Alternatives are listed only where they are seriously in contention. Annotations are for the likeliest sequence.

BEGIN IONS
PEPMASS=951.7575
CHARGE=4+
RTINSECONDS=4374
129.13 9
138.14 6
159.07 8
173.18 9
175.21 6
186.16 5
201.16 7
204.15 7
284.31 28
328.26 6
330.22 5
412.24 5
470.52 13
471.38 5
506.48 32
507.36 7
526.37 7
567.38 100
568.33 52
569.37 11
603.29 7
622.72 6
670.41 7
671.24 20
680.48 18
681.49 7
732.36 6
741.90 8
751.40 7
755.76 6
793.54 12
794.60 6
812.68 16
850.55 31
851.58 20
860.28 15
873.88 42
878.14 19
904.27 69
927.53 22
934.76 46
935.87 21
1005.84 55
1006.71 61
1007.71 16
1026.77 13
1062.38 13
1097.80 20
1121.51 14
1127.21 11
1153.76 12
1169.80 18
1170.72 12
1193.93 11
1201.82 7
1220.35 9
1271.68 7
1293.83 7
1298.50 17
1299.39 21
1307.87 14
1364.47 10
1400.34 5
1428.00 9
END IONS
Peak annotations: {"y1+": 175.21, "y5+": 567.38, "y5++": 284.31, "y6+": 680.48, "y7+": 793.54, "y8+": 850.55, "y10+": 1006.71, "b5+": 670.41, "b9++": 506.48, "b15++": 755.76, "b19++": 934.76, "b21++": 1026.77, "b22++": 1062.38, "b23++": 1097.80, "b23+++": 732.36, "b24+++": 751.40, "b25++": 1169.80, "b26++": 1220.35, "b31++": 1428.00, "a1+": 129.13, "y6+ isotope": 681.49, "y7+ isotope": 794.60, "y8+ isotope": 851.58, "y10+ isotope": 1007.71}
Best hit: RRLEDQAAAPSSGGLGSLTPSAAGSTSSLAGVGLLPPTPR isolated at M+1
ID confidence: favoured, 70%
Other possibilities: RRLEDQ[+0.9840]AAAPSSGGLGSLTPSAAGSTSSLAGVGLLPPTPR (outside chance, 15%)
The extra dalton could be deamidation or an isotope peak.
From protein: KN motif and ankyrin repeat domain-containing protein 2 (Kank2, Q8BX02)
Observed mass: 3803.001 Da (M+1 peak)

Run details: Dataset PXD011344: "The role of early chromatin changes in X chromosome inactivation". The sample under study is from Mus musculus. Experimental condition: strain: TX1072 female embryonic stem cell line or derived clone; material: embryonic stem cell nuclear extract; extract: anti-FLAG immunoprecipitation, on-bead digest. Cleavage enzyme: trypsin. Instrument used: Orbitrap Fusion. Fragmentation used: HCD. Expect fragment mass errors of up to 0.5 m/z.